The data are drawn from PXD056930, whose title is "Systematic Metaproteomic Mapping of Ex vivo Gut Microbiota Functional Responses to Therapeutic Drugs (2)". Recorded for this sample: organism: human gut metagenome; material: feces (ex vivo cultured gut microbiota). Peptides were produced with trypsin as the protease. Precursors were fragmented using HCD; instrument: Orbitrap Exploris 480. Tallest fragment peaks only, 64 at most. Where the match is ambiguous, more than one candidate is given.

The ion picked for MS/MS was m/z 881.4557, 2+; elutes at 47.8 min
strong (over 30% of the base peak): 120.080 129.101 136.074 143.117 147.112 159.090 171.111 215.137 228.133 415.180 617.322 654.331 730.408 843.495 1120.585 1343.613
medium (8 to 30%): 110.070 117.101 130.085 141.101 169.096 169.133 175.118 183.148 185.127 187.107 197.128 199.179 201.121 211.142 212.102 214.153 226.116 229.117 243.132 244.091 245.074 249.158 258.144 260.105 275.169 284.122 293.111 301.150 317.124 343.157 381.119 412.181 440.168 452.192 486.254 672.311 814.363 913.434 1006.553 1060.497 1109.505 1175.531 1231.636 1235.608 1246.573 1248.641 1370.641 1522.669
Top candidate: GLEDVQNYLINEVQK 99%
Mods: none; Elemental formula: C77H124N20O27; Calculated monoisotopic mass: 1760.8945 Da; Intensity explained: 40%; Cleavages seen: 10 of 14; Observed mass: 1760.897 Da
Interpreted peaks: {"y1-H2O+": 129.101, "y1-NH3+": 130.085, "immonium Y": 136.074, "a2+": 143.117, "y1+": 147.112, "b2+": 171.111, "y2-NH3+": 258.144, "y2+": 275.169, "internal DVQ": 343.157, "b4+": 415.180, "y4-NH3+": 486.254, "y5+": 617.322, "y6+": 730.408, "y7+": 843.495, "y8+": 1006.553, "y9+": 1120.585, "y10-NH3+": 1231.636, "y10+": 1248.641, "b12-H2O+": 1370.641}